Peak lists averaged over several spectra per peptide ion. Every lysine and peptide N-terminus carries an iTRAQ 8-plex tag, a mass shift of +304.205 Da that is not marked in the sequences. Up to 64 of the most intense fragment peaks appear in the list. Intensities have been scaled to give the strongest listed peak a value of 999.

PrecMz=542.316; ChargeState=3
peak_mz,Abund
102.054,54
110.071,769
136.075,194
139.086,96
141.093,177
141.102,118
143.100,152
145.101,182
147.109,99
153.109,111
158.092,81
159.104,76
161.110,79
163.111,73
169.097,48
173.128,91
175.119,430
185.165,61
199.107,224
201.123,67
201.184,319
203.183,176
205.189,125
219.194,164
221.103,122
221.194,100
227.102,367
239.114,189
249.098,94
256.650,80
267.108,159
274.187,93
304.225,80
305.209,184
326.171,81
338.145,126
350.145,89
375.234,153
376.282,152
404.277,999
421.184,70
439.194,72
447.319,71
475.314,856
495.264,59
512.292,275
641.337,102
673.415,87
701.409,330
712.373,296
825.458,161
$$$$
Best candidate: VAPEVIAEHTVR
Reliability: very high
Calculated monoisotopic mass: 1623.9251 Da
Matched intensity: 74%
Protein match: Fructose-bisphosphate aldolase 6, cytosolic (FBA6, Q9SJQ9)
Position in protein: 238-249
Species: Arabidopsis thaliana
Order not fixed by the main ion series: P3-E4
Peaks accounted for: y1 175.12; y2 274.19; y3 375.23; y4 512.29; y4++ 256.65; y5 641.34; y6 712.37; y7 825.46; b1 404.28; b2 475.31; b4 701.41; y1-NH3 158.09; y4-NH3 495.26; a1 376.28; a2 447.32; a4 673.42; int(AP-CO) 141.10; int(AP) 169.10; int(TV-CO) 173.13; int(PE-CO) 199.11; int(TV) 201.12; int(HT-H2O) 221.10; int(PE) 227.10; int(HT) 239.11; int(EH-H2O) 249.10; int(EH) 267.11; int(PEV) 326.17; int(AEH) 338.15; int(AEHT) 439.19; immonium E 102.05; immonium H 110.07; tag ion 305.21

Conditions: The sample was sourced from Arabidopsis thaliana. The experiment used HCD for fragmentation.